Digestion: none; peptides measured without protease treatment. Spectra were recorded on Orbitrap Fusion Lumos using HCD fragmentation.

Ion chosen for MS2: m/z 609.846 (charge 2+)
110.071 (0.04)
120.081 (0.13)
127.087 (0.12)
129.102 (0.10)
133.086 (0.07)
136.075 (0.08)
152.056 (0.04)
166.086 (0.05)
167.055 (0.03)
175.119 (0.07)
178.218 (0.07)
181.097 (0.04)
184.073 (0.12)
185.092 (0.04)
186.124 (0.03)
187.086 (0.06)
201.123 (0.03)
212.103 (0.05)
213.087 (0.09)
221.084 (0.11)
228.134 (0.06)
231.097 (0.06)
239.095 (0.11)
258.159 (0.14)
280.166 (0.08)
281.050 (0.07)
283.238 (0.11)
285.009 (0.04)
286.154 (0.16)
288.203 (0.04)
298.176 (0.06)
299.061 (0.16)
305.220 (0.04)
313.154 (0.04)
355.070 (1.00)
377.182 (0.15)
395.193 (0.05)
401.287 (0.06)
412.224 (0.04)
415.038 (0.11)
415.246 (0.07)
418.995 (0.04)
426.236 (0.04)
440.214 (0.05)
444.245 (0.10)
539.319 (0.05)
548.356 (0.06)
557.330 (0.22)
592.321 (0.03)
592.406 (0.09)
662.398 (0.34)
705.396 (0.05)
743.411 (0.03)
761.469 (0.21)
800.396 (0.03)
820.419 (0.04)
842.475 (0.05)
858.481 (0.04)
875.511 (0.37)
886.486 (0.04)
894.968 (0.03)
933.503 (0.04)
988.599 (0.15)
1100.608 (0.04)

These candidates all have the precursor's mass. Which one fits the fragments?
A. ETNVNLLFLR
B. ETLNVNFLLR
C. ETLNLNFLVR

Option B. Per candidate, the matched b and y ions number 5 for A, 9 for B and 5 for C.

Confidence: 99%
Explained peaks: y_1 (175.119), y_2 (288.203), y_3 (401.287), y_4 (548.356), y_5 (662.398), y_6 (761.469), y_7 (875.511), y_8 (988.599), b_2 (231.097), y_7-17 (858.481), b_2-18 (213.087), b_4-18 (440.214), b_7-18 (800.396), Imm-F (120.081)